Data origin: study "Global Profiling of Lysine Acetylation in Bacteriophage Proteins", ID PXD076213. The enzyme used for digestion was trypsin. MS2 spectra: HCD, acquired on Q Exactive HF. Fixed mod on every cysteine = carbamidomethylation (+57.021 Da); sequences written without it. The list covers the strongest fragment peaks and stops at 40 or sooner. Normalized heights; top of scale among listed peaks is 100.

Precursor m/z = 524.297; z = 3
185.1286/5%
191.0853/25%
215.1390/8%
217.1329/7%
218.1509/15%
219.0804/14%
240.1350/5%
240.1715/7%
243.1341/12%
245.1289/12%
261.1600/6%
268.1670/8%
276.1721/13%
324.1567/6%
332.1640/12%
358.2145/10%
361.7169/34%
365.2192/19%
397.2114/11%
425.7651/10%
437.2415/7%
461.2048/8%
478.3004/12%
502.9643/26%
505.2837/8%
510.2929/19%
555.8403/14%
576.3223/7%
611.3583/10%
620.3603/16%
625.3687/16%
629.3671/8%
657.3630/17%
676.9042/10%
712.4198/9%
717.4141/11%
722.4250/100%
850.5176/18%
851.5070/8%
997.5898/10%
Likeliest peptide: M(+15.99)ALELFKPFIFAK
Confidence in the match: 99%
Calculated monoisotopic mass: 1569.8629 Da | Bond coverage: 11 of 12 | Neutral mass: 1569.869 Da | Residues the ladder does not order: A12-K13
Peak annotations:
218.1509: y2
365.2192: y3
478.3004: y4
625.3687: y5
722.4250: y6
361.7169: y6++
850.5176: y7
425.7651: y7++
997.5898: y8
555.8403: y9++
620.3603: y10++
676.9042: y11++
712.4198: y12++
219.0804: b2
332.1640: b3
461.2048: b4
611.3583: y10-H2O++
268.1670: b3-CH4SO
397.2114: b4-CH4SO
510.2929: b5-CH4SO
657.3630: b6-CH4SO
191.0853: a2
502.9643: p-CH4SO+++
185.1286: int AL
215.1390: int LE-CO
217.1329: int PF-CO
243.1341: int LE
245.1289: int PF
261.1600: int LF
276.1721: int FK
358.2145: int PFI
505.2837: int PFIF
576.3223: int PFIFA